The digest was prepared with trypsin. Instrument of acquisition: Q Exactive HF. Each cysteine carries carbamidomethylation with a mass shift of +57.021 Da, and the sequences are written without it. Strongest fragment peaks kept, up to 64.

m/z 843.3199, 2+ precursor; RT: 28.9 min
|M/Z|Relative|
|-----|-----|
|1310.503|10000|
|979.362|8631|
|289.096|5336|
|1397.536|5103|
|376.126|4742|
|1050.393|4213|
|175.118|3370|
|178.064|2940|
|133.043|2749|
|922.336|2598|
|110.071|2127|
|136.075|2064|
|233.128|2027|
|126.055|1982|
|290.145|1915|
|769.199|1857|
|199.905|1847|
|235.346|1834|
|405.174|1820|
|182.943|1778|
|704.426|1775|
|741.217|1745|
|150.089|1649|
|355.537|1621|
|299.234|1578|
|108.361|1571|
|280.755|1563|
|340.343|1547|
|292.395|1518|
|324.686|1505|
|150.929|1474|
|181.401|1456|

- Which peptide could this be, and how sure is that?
  CQSPYAGPMCEDDR
Posterior probability: 99%

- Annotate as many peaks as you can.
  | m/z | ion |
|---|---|
| 1310.503 | y11 |
| 979.362 | y8 |
| 289.096 | b2 |
| 1397.536 | y12 |
| 376.126 | b3 |
| 1050.393 | y9 |
| 175.118 | y1 |
| 133.043 | a1 |
| 922.336 | y7 |
| 136.075 | Y immonium |
| 290.145 | y2 |
| 405.174 | y3 |

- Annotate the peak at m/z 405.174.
  Ion y3 is the peak at m/z 405.174: the last 3 residues (DDR), charge 1+.